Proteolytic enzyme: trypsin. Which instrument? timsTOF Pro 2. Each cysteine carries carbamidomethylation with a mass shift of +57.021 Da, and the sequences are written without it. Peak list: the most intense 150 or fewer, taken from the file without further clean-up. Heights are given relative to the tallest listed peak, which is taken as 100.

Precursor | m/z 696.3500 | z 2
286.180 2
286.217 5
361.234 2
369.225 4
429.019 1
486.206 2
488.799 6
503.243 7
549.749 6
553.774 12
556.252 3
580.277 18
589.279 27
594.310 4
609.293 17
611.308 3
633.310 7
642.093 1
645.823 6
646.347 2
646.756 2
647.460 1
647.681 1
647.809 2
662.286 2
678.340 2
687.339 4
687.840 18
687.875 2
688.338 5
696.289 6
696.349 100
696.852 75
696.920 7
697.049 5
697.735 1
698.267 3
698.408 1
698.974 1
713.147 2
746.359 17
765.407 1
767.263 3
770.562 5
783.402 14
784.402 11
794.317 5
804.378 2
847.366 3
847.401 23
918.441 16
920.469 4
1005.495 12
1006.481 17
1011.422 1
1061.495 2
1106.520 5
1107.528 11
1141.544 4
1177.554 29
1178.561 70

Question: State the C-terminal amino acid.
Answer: Arginine, R.

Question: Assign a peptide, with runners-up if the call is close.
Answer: TIATSATHYN[Deamidated]GVR, good

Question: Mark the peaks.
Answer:
parent++	696.349
parent++ 13C	696.852
y11	1177.554
y11++	589.279
y7	847.401
y11-H2O++	580.277
parent-NH3++	687.840
y6	746.359
y5	609.293
y8	918.441
b8	783.402
y10++	553.774
b8 13C	784.402
y9++	503.243
y12++	645.823
parent-NH3++ 13C	688.338
y10	1106.520
parent-H2O++	687.339
b3	286.180
b10	1061.495
b7	646.347

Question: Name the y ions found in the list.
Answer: y5, y6, y7, y8, y9, y10, y11 and y12.

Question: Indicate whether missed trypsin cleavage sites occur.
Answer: None present.

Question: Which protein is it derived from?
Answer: Alpha-xylosidase 1 (XYL1, Q9S7Y7), residues 502 to 514 (shared; other genes: 1).